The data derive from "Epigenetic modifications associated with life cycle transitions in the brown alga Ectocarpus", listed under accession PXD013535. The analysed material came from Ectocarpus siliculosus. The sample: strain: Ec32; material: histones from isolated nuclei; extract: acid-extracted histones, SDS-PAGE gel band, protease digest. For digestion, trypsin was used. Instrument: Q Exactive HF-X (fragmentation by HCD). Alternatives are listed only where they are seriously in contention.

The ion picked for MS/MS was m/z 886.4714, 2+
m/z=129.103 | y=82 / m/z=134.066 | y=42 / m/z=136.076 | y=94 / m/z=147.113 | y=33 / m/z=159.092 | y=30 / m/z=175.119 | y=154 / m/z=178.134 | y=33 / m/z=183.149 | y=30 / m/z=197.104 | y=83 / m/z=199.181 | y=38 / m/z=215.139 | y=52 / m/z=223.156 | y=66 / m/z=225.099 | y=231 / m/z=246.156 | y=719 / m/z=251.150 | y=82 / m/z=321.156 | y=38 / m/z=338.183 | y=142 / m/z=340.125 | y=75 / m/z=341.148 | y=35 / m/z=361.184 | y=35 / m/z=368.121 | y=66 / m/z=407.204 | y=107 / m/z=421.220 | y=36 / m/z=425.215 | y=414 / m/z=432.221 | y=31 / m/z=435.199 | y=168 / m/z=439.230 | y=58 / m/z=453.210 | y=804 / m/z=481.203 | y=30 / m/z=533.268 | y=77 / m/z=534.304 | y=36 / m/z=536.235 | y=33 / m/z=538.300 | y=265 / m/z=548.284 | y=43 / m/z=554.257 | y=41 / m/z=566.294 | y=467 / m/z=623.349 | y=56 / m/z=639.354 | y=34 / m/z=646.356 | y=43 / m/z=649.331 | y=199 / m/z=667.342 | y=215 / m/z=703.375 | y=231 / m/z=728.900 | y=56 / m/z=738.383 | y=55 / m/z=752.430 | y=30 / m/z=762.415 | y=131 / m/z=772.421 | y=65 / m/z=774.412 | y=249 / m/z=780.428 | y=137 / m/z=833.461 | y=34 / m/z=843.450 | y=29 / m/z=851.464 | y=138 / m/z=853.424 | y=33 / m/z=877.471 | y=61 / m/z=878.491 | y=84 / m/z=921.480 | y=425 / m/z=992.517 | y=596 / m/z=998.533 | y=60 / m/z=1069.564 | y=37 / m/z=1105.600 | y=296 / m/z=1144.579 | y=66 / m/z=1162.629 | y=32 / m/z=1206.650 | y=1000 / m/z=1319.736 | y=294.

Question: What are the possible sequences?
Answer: IDSHITLAFAGLTADAR
Confidence: 99%

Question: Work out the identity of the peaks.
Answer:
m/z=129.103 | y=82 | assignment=? / m/z=134.066 | y=42 | assignment=? / m/z=136.076 | y=94 | assignment=? / m/z=147.113 | y=33 | assignment=? / m/z=159.092 | y=30 | assignment=? / m/z=175.119 | y=154 | assignment=y1 / m/z=178.134 | y=33 | assignment=? / m/z=183.149 | y=30 | assignment=? / m/z=197.104 | y=83 | assignment=int(SH-CO) / m/z=199.181 | y=38 | assignment=? / m/z=215.139 | y=52 | assignment=int(IT) / m/z=223.156 | y=66 | assignment=int(HI-CO) / m/z=225.099 | y=231 | assignment=int(SH) / m/z=246.156 | y=719 | assignment=y2 / m/z=251.150 | y=82 | assignment=int(HI) / m/z=321.156 | y=38 | assignment=? / m/z=338.183 | y=142 | assignment=int(SHI) / m/z=340.125 | y=75 | assignment=int(DSH) / m/z=341.148 | y=35 | assignment=? / m/z=361.184 | y=35 | assignment=y3 / m/z=368.121 | y=66 | assignment=? / m/z=407.204 | y=107 | assignment=? / m/z=421.220 | y=36 | assignment=? / m/z=425.215 | y=414 | assignment=a4 / m/z=432.221 | y=31 | assignment=y4 / m/z=435.199 | y=168 | assignment=b4-H2O / m/z=439.230 | y=58 | assignment=int(SHIT) / m/z=453.210 | y=804 | assignment=b4 / m/z=481.203 | y=30 | assignment=? / m/z=533.268 | y=77 | assignment=y5 / m/z=534.304 | y=36 | assignment=? / m/z=536.235 | y=33 | assignment=? / m/z=538.300 | y=265 | assignment=a5 / m/z=548.284 | y=43 | assignment=b5-H2O / m/z=554.257 | y=41 | assignment=? / m/z=566.294 | y=467 | assignment=b5 / m/z=623.349 | y=56 | assignment=? / m/z=639.354 | y=34 | assignment=? / m/z=646.356 | y=43 | assignment=y6 / m/z=649.331 | y=199 | assignment=b6-H2O / m/z=667.342 | y=215 | assignment=b6 / m/z=703.375 | y=231 | assignment=y7 / m/z=728.900 | y=56 | assignment=y14²⁺ / m/z=738.383 | y=55 | assignment=? / m/z=752.430 | y=30 | assignment=a7 / m/z=762.415 | y=131 | assignment=b7-H2O / m/z=772.421 | y=65 | assignment=y15²⁺ / m/z=774.412 | y=249 | assignment=y8 / m/z=780.428 | y=137 | assignment=b7 / m/z=833.461 | y=34 | assignment=? / m/z=843.450 | y=29 | assignment=? / m/z=851.464 | y=138 | assignment=b8 / m/z=853.424 | y=33 | assignment=? / m/z=877.471 | y=61 | assignment=precursor-H2O²⁺ / m/z=878.491 | y=84 | assignment=? / m/z=921.480 | y=425 | assignment=y9 / m/z=992.517 | y=596 | assignment=y10 / m/z=998.533 | y=60 | assignment=b9 / m/z=1069.564 | y=37 | assignment=b10 / m/z=1105.600 | y=296 | assignment=y11 / m/z=1144.579 | y=66 | assignment=? / m/z=1162.629 | y=32 | assignment=? / m/z=1206.650 | y=1000 | assignment=y12 / m/z=1319.736 | y=294 | assignment=y13.

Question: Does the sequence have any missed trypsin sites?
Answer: No site was missed.

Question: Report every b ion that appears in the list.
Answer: b4, b5, b6, b7, b8, b9 and b10.

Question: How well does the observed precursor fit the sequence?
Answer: The error is +1.0 ppm, given a calculated m/z of 886.4705.